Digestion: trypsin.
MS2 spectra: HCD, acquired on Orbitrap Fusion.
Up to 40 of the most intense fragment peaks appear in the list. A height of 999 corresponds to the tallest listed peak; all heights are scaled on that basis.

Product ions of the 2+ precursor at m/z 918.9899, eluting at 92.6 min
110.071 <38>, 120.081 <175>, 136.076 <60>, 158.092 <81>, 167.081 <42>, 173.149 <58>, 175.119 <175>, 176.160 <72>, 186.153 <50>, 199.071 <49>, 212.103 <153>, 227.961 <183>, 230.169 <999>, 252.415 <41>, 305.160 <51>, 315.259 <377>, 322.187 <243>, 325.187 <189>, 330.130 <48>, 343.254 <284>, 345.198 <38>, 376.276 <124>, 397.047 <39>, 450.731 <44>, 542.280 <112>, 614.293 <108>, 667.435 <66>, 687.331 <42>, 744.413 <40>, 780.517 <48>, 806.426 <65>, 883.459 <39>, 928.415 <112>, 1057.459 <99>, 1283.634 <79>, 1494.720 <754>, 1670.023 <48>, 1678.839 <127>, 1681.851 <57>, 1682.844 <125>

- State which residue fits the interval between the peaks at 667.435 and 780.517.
  The peaks are 113.082 apart, matching leucine or isoleucine (L/I) with residue mass 113.084.

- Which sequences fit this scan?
  [TMT6plex]-IPNLIENAEYEFR
Est. probability: 99%

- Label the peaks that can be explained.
  * 175.119 = y1
* 322.187 = y2
* 614.293 = y4
* 928.415 = y7
* 1057.459 = y8
* 1283.634 = y10
* 1494.720 = y12
* 343.254 = b1
* 667.435 = b4
* 780.517 = b5
* 158.092 = y1-NH3
* 305.160 = y2-NH3
* 315.259 = a1
* 212.103 = int(PN)
* 325.187 = int(PNL)
* 120.081 = imm F
* 136.076 = imm Y
* 230.169 = whole tag

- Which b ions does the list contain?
  b1, b4 and b5.

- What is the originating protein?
  Bent, isoform F (bt, D1YSG0), residues 6815 to 6827.

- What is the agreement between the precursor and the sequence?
  Referenced to the computed m/z of 918.9883, the error is +1.7 ppm.

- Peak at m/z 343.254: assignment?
  m/z 343.254, ion b1, the first residue (I), charge 1+.